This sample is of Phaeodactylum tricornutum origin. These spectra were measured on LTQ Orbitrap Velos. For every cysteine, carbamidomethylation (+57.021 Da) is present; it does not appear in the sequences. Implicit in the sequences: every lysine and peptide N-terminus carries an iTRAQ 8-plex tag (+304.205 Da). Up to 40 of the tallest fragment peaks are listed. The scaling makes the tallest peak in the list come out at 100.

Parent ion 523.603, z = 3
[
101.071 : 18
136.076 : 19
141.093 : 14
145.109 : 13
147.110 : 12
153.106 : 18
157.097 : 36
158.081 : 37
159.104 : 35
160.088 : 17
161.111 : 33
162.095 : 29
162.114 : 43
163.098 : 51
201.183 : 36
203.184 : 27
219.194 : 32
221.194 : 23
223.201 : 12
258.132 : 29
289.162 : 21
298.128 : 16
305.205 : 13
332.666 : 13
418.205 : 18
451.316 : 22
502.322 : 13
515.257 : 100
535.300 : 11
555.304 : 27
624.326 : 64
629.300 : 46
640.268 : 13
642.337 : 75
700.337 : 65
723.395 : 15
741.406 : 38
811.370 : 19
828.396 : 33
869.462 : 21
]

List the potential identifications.
* SYSVQANPEGGR - almost certain, 99%

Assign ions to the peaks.
289.162 is y3; 418.205 is y4; 515.257 is y5; 258.132 is y5++; 629.300 is y6; 700.337 is y7; 828.396 is y8; 555.304 is b2; 642.337 is b3; 741.406 is b4; 869.462 is b5; 811.370 is y8-NH3; 624.326 is b3-H2O; 723.395 is b4-H2O; 101.071 is immonium Q; 136.076 is immonium Y

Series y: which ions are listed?
y3, y4, y5, y6, y7 and y8.

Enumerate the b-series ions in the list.
b2, b3, b4 and b5.

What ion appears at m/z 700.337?
m/z 700.337 is due to y7, that is, the last 7 residues (ANPEGGR), charge 1+.